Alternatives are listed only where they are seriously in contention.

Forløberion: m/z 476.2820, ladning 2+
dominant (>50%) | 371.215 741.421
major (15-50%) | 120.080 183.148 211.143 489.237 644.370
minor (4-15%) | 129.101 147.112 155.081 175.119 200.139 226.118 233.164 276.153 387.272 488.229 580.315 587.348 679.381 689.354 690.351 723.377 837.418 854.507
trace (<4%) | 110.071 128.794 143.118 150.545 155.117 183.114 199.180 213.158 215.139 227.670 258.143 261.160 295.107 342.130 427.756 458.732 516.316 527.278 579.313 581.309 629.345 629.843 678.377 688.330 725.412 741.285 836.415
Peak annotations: y7 (741.421); y7^2 (371.215); a2 (183.148); y6 (644.370); b2 (211.143); y5 (587.348); y1 (175.119); y8 (854.507); internal-PG (155.081); internal-PGA (226.118); y3 (387.272); y4 (516.316); internal-LV (213.158); y8^2 (427.756); b7 (678.377)
Match: PLPGAELVR (confidence 99%)
Modified residues: none; Cleavages seen: 8 of 8; Source protein: LYR motif-containing protein 9 (LYRM9, A8MSI8); Residues: 3-11; Organism: Homo sapiens; Neutral mass: 950.549 Da

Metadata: The sample material stems from Homo sapiens. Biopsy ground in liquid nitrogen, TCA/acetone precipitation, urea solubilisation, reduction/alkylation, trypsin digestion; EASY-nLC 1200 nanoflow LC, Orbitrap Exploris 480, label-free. Digestion of the proteins employed trypsin. Instrument: Orbitrap Exploris 480; fragmentation: HCD.